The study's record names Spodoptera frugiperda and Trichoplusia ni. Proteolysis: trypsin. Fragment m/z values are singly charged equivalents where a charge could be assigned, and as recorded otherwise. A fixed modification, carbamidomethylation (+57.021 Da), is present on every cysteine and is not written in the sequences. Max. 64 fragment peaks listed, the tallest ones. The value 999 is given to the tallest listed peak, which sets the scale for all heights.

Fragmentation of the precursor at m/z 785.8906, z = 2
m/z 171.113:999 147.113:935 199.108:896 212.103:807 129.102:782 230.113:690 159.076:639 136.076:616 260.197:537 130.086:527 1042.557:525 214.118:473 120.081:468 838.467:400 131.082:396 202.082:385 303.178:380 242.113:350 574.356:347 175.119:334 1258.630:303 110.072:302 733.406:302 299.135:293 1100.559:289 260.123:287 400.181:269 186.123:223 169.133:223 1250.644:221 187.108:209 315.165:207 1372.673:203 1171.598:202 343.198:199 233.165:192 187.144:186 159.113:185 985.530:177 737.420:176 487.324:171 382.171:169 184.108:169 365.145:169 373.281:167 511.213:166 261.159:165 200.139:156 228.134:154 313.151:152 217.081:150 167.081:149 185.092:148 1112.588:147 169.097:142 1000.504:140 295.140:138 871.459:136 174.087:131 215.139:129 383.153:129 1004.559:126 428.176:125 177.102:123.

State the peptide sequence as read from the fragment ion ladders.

The precursor ion at m/z 785.8906 carries charge 2+, so its neutral mass is 1569.767 Da.

y series read C-terminus first; origin at water plus a proton (19.018):
y1 147.113: +128.095 = K
y2 260.197: +113.084 = L/I
y3 373.281: +113.084 = L/I
y4 487.324: +114.043 = N
y5 574.356: +87.032 = S
y6 737.420: +163.064 = Y
y7 838.467: +101.047 = T
y8 985.530: +147.063 = F
y9 1042.557: +57.027 = G
y10 1171.598: +129.041 = E
y11 1258.630: +87.032 = S
y12 1372.673: +114.043 = N
Remaining mass between the last y ion and MH+: 198.10 = maybe P + T; order not shown

The b series is read from the N-terminus and starts from a proton (1.007):
b2 199.108: +198.101 = maybe P + T; order not shown
b3 313.151: +114.043 = N
b4 400.181: +87.030 = S

Partial sequence: [gap 198.101]NSEGFTYSNLLK. I and L are not distinguished.

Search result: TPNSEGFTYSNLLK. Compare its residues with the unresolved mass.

198.101 = TP (calculated 198.100)
The whole peptide comes to 1569.767 Da, against 1569.767 measured.

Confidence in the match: confident
Fragment assignments:
m/z 171.113: a2
m/z 147.113: y1
m/z 199.108: b2
m/z 212.103: internal PN
m/z 129.102: y1-H2O
m/z 136.076: immonium Y
m/z 260.197: y2
m/z 130.086: y1-NH3
m/z 1042.557: y9
m/z 120.081: immonium F
m/z 838.467: y7
m/z 202.082: internal NS
m/z 574.356: y5
m/z 1258.630: y11
m/z 299.135: internal PNS
m/z 400.181: b4
m/z 315.165: internal SNL
m/z 1372.673: y12
m/z 1171.598: y10
m/z 985.530: y8
m/z 737.420: y6
m/z 487.324: y4
m/z 382.171: b4-H2O
m/z 184.108: internal PN-CO
m/z 365.145: internal YSN
m/z 373.281: y3
m/z 511.213: b5-H2O
m/z 200.139: internal NL-CO
m/z 228.134: internal NL
m/z 313.151: b3
m/z 217.081: internal SE
m/z 295.140: b3-H2O
m/z 174.087: internal NS-CO
m/z 383.153: b4-NH3
m/z 428.176: internal PNSE